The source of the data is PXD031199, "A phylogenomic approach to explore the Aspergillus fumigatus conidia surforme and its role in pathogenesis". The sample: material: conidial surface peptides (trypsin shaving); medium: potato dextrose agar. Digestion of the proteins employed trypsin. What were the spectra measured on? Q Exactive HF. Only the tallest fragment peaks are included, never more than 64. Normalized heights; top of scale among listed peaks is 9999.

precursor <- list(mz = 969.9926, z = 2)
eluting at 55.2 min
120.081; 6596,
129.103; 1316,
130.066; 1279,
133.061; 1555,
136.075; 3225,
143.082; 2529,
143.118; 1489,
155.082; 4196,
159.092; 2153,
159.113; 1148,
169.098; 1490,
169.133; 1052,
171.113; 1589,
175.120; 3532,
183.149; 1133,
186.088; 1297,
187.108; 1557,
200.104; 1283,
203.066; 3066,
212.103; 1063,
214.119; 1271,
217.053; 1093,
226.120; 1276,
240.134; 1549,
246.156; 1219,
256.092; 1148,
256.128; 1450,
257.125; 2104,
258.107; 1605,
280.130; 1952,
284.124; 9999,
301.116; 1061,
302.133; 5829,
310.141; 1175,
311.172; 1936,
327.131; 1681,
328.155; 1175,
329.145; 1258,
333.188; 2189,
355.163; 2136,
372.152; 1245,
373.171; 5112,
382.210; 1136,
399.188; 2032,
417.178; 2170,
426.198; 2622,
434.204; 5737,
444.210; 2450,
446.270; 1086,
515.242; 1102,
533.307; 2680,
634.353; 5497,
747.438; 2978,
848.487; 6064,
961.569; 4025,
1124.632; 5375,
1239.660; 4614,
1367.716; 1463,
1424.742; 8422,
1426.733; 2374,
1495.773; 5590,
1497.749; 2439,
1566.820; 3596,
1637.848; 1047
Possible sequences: {"DSVAAAGQDYLTITSLSAR": "very strong"}
Mass error: +0.6 ppm
Backbone bonds with an ion: 17 of 18
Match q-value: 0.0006
Neutral mass: 1937.971 Da
Order not fixed by the main ion series: D1-S2
Peak annotations: 175.120 [y1], 246.156 [y2], 333.188 [y3], 446.270 [y4], 533.307 [y5], 634.353 [y6], 747.438 [y7], 848.487 [y8], 961.569 [y9], 1124.632 [y10], 1239.660 [y11], 1367.716 [y12], 1424.742 [y13], 1495.773 [y14], 1566.820 [y15], 1637.848 [y16], 203.066 [b2], 302.133 [b3], 373.171 [b4], 444.210 [b5], 515.242 [b6], 284.124 [b3-H2O], 355.163 [b4-H2O], 426.198 [b5-H2O], 143.082 [internal AA], 143.118 [internal VA-CO], 159.113 [internal SV-CO], 169.098 [internal SV-H2O], 171.113 [internal VA], 186.088 [internal GQ], 187.108 [internal SV], 200.104 [internal AAG], 214.119 [internal AAA], 257.125 [internal AGQ], 301.116 [internal GQD], 372.152 [internal AGQD], 136.075 [imm(Y)]